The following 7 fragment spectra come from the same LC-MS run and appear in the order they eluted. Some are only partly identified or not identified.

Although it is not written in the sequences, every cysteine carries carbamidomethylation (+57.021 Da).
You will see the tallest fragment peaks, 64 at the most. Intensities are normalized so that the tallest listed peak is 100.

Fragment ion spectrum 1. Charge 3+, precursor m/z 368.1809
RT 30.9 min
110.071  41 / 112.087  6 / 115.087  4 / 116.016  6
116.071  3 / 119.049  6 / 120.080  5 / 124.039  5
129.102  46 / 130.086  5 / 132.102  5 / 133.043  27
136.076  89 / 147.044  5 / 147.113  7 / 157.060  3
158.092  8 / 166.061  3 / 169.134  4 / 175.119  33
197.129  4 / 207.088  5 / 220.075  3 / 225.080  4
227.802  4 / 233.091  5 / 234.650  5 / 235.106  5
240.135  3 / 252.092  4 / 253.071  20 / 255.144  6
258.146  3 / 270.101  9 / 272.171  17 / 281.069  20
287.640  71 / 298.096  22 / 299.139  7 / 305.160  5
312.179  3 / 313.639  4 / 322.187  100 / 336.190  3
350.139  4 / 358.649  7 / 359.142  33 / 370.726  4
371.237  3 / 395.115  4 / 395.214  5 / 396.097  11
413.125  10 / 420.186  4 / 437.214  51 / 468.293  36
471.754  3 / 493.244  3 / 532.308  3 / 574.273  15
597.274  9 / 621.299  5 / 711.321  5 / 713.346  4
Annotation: Imm-R-NH3 112.087 | a1 133.043 | y1-NH3 158.092 | y1 175.119 | a2 220.075 | y4²⁺ 234.650 | y2-NH3 255.144 | y2 272.171 | y7²⁺ 370.726 | y3 371.237 | y4 468.293 | y9²⁺ 471.754
Call: CSDGSKPVPR, probability 99%

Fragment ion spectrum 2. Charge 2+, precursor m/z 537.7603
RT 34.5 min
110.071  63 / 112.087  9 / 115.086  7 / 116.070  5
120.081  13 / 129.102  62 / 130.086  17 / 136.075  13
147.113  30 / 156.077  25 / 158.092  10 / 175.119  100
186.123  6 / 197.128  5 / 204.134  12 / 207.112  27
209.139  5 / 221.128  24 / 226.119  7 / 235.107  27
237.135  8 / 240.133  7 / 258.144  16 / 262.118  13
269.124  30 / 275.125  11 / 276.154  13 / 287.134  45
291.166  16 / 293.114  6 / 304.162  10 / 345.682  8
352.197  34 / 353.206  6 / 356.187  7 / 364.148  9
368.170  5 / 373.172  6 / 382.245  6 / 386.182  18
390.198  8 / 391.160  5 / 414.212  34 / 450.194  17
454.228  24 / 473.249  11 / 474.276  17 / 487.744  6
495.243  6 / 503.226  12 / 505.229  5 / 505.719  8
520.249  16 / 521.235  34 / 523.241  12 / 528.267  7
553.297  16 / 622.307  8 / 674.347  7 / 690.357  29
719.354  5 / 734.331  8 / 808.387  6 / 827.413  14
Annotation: Imm-R-NH3 112.087 | y1-NH3 158.092 | y1 175.119 | b3 414.212
Call: QEREDELR, probability 75%
Apparently also in the isolation window: TFHHVYSGK (2+), giving y1 147.113 | y2 204.134 | y3 291.166 | b3 386.182 | y4 454.228 | b4 523.241 | y5 553.297 | b5 622.307 | y6 690.357 | y7 827.413

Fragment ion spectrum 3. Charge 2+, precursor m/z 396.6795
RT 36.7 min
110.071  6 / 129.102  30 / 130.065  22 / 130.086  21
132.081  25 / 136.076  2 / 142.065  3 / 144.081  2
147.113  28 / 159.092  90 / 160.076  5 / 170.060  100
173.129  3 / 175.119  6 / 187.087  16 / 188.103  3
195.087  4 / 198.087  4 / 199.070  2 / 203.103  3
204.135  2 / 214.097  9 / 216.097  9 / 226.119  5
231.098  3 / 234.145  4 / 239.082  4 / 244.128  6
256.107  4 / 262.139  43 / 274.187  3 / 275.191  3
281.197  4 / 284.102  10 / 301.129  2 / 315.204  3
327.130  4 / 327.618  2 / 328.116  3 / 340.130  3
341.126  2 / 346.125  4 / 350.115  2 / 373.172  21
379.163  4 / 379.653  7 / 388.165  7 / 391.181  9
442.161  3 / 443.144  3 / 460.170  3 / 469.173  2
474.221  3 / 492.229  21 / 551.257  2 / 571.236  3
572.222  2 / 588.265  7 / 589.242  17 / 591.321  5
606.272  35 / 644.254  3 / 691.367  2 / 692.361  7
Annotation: y1-H2O 129.102 | y1-NH3 130.086 | y1 147.113 | Imm-W 159.092 | y2-H2O 244.128 | y2 262.139 | p-NH3²⁺ 388.165 | y6-H2O 588.265 | y6-NH3 589.242 | y6 606.272
Call: WADSADK, probability 75%

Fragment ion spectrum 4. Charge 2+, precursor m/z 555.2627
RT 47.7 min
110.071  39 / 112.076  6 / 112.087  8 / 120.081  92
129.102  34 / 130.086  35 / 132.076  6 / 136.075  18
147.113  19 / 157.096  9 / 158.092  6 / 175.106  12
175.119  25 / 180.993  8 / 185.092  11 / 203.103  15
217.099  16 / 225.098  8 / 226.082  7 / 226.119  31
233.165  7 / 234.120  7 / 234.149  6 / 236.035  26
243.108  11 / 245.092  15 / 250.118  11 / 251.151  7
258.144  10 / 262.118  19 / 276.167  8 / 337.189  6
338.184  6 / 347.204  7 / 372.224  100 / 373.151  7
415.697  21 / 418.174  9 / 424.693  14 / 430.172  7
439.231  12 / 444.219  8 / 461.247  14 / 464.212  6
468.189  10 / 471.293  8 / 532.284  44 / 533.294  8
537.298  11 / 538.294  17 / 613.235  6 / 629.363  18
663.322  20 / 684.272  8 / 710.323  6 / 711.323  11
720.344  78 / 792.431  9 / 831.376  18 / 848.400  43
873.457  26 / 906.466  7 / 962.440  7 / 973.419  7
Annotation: Imm-R-NH3 112.087 | Imm-F 120.081 | y1-NH3 158.092 | y1 175.119 | a2 234.120 | b2-NH3 245.092 | b2 262.118 | y3 347.204 | b3-NH3 373.151 | y8-H2O²⁺ 415.697 | int(MANT) 418.174 | b4-NH3 430.172 | y4-NH3 444.219 | y4 461.247 | y5 532.284 | y6 663.322 | y7 720.344 | y8-NH3 831.376 | y8 848.400 | y9 962.440
Call: FNQGMANTAR, probability 99%

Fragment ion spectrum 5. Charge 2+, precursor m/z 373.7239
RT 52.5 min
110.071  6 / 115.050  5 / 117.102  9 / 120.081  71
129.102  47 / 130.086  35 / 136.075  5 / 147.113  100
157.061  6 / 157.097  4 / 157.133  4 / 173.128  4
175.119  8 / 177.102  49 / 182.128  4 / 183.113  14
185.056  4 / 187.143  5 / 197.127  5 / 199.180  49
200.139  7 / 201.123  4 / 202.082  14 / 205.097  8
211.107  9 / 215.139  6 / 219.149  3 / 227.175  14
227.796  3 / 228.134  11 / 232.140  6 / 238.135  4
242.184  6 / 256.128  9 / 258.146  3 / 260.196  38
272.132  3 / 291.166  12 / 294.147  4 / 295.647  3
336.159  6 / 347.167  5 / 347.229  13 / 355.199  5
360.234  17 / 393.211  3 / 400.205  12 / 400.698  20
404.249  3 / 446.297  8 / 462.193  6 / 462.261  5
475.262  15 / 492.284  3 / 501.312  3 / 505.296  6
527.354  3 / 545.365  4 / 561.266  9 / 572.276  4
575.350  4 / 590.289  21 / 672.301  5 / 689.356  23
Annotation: y1-H2O 129.102 | y1-NH3 130.086 | y1 147.113 | b2-NH3 185.056 | b2 202.082 | y4-NH3²⁺ 215.139 | y2-H2O 242.184 | y2 260.196 | y3 347.229 | y4 446.297 | y5-H2O 527.354 | y5 545.365
Call: SNVVSLK, probability 99%
Apparently also in the isolation window: GFVQVDDGRK (3+), giving b2 205.097 | y3 360.234 | y4 475.262 | y5 590.289 | y6 689.356

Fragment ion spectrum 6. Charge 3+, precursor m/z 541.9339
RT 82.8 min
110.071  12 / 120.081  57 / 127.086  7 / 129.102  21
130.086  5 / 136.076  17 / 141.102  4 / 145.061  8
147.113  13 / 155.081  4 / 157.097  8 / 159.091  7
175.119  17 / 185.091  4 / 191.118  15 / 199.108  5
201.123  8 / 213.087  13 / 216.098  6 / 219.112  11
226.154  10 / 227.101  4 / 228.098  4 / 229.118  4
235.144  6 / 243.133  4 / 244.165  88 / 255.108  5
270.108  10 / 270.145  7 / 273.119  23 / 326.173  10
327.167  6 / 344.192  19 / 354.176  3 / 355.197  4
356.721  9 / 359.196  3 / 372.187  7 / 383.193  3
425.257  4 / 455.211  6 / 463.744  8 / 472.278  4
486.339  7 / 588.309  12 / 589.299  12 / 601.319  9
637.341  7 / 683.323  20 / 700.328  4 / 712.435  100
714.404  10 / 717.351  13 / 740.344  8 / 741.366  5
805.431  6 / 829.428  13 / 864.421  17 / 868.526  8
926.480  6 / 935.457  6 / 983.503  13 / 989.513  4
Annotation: Imm-H 110.071 | Imm-Y 136.076 | Imm-W 159.091 | y1 175.119 | a2 235.144 | y3 425.257 | y5 637.341 | y7 805.431 | y9 989.513
Call: VYWDAPSPAPDHIR, probability 90%
Apparently also in the isolation window: VGPDLELDPK (2+), giving y1 147.113 | b2 157.097 | y2 244.165 | y4 472.278 | y5 601.319 | y6 714.404 | y7 829.428 | y8 926.480 | y9 983.503

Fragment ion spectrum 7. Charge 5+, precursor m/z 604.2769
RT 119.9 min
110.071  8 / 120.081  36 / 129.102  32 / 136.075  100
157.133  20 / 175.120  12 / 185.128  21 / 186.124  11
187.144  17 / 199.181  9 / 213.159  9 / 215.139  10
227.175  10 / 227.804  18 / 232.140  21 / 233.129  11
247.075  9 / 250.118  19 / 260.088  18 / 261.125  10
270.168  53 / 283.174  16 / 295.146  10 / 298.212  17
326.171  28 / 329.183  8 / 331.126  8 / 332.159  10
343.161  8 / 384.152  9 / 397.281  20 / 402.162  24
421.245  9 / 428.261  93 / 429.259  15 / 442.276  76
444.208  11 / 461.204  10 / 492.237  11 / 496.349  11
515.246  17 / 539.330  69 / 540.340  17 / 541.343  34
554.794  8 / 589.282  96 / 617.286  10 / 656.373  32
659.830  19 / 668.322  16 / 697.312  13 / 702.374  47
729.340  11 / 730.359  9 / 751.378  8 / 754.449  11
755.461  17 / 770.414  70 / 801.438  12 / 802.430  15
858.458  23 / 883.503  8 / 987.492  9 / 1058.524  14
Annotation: Imm-F 120.081 | Imm-Y 136.075 | y1 175.120 | y2 232.140 | b3 260.088 | int(PGK) 283.174 | b4 331.126 | b5-H2O 384.152 | b5 402.162 | y4 442.276 | int(VDM(+15.99)V) 461.204 | b6 515.246 | b8 729.340
Call: SGDAAIVDM(+15.99)VPGKPM(+15.99)CVESFSDYSPLGR, probability 90%

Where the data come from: Material from Mus musculus was analysed. Proteins were subjected to digestion with trypsin. Setup: Orbitrap Exploris 480, HCD.